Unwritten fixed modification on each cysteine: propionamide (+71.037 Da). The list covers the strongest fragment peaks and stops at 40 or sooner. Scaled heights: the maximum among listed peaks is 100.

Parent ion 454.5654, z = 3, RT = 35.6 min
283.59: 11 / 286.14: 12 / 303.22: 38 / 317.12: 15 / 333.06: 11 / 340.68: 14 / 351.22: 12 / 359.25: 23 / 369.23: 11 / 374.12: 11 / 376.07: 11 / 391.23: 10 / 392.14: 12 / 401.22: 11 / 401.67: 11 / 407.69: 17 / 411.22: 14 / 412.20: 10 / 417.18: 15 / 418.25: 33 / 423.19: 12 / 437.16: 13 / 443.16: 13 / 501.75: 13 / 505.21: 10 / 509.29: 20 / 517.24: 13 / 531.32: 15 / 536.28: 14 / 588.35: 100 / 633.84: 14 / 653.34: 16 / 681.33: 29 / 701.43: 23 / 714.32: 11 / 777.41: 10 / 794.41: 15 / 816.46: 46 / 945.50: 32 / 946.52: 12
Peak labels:
303.22 → y(2)
418.25 → y(3)
531.32 → y(4)
588.35 → y(5)
701.43 → y(6)
351.22 → y(6)++
816.46 → y(7)
945.50 → y(8)
417.18 → b(3)
286.14 → internal-N[Deamidated]LG
374.12 → internal-EEN[Deamidated]
Match: CLEEN[Deamidated]LGIDKR, probability 99%
Mods: deamidation on N5; Molecular formula: C56H96N16O21S; Calculated mass: 1360.6657 Da; Share of listed intensity explained: 46%; Bond coverage: 7 of 10; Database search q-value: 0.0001; Protein: Excitatory amino acid transporter 2 (SLC1A2, P43004); Position in protein: 374-384; Taxon: Homo sapiens; Stretches of unproven order: C1-E3, K10-R11

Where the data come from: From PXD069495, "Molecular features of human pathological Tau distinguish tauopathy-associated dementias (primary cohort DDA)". The sample was obtained from Homo sapiens. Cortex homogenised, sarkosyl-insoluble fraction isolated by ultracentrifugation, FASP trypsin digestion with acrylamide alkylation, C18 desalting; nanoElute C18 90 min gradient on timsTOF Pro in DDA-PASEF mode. Recorded for this sample: material: cerebral cortex; clinical group: chronic traumatic encephalopathy; extract: sarkosyl-insoluble fraction. Digest: trypsin. Instrument | timsTOF Pro.